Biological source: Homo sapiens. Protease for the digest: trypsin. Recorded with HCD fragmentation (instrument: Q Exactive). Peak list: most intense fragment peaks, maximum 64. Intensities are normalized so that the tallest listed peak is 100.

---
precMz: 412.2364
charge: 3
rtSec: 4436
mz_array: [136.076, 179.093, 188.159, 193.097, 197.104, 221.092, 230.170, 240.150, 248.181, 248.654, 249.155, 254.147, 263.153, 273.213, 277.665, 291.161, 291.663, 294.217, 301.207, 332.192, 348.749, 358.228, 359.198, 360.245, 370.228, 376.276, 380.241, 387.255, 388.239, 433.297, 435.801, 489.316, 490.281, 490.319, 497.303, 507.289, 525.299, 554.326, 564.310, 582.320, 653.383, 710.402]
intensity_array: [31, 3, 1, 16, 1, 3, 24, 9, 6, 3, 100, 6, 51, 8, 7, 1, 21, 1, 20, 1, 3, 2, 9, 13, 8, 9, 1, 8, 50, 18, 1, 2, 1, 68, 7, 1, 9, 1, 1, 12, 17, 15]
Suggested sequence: (tmt)-ASHGYGGK(tmt) [near certain, 99%]
Mods: a TMT 6/10/11-plex tag on the N-terminus and a TMT 6/10/11-plex tag on K8
Calculated monoisotopic mass: 1233.6872 Da
Precursor error: +0.2 ppm
Share of listed intensity explained: 72%
Protein match: Src substrate cortactin (CTTN, Q14247)
Protein positions: 80-87
Organism: Homo sapiens
Observed mass: 1233.687 Da
Stretches of unproven order: none
Peaks accounted for: 376.28 = y1, 433.30 = y2, 490.32 = y3, 653.38 = y4, 710.40 = y5, 301.21 = b1, 388.24 = b2, 525.30 = b3, 263.15 = b3++, 582.32 = b4, 291.66 = b4++, 370.23 = b2-H2O, 507.29 = b3-H2O, 254.15 = b3-H2O++, 564.31 = b4-H2O, 273.21 = a1, 360.25 = a2, 497.30 = a3, 554.33 = a4, 193.10 = internal GY-CO, 221.09 = internal GY, 136.08 = Y immonium, 230.17 = intact tag